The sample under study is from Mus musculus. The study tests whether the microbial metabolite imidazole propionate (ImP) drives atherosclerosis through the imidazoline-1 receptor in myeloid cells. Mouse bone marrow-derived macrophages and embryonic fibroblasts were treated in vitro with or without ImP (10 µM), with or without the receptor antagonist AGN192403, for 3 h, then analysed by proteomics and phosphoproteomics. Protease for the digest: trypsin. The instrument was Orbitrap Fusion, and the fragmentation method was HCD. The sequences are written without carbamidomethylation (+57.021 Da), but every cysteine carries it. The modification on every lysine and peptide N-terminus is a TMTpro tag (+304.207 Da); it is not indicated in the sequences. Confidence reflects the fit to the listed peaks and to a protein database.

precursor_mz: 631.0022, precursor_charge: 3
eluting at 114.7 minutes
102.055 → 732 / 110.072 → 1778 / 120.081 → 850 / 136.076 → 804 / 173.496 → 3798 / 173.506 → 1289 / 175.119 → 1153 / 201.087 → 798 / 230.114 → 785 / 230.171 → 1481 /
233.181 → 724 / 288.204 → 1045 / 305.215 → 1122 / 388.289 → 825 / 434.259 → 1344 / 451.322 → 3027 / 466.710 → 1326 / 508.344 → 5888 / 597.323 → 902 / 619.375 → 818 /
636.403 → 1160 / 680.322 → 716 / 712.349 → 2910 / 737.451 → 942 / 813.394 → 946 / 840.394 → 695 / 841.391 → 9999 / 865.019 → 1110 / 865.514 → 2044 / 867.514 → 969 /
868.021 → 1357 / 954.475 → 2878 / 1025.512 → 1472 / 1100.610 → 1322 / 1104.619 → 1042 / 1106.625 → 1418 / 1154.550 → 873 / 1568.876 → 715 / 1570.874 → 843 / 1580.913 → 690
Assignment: EYDELAETQGK (prob. 99%)
PTMs: only the fixed ones; Formula: C70[13C]14H133N15[15N]4O29; Calculated mass: 1889.9868 Da; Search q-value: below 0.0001; Observed mass: 1889.985 Da
Fragment ions: 841.391: b4, 508.344: y2, 451.322: y1, 712.349: b3, 954.475: b5, 1025.512: b6, 434.259: b1, 636.403: y3, 305.215: whole tag, 813.394: a4, 737.451: y4, 597.323: b2, 1154.550: b7, 619.375: y3-NH3, 136.076: imm Y, 201.087: internal AE, 230.114: internal TQ, 102.055: imm E